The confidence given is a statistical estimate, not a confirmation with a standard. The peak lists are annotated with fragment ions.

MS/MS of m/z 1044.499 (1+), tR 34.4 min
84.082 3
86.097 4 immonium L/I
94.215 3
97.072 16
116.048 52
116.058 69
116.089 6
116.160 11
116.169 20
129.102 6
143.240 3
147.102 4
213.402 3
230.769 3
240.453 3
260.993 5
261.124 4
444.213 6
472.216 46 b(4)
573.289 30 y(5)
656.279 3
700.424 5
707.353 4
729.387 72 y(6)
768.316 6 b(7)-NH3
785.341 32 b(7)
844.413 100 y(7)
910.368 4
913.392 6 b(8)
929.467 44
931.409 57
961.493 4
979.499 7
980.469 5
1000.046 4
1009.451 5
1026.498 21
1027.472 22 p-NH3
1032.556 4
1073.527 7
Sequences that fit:
  AEDRPSEQL - firm, 98%
Modifications: none; Elemental formula: C42H69N13O18; Calculated mass: 1043.4884 Da; Intensity explained: 45%; Taxon: Homo sapiens; Order not shown by the fragments: A1-E2, P5-E7

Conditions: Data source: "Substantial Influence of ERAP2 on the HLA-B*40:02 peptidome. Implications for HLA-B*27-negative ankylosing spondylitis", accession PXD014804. The analysed material came from Homo sapiens. Sample details: strain: HMy2.C1R transfected with HLA-B*40:02; material: B lymphoblastoid cells; extract: HLA class I-bound peptides (W6/32 immunoaffinity, acid elution). Enzyme: none (no digestion step). The spectra come from Q Exactive, and fragmentation was by HCD.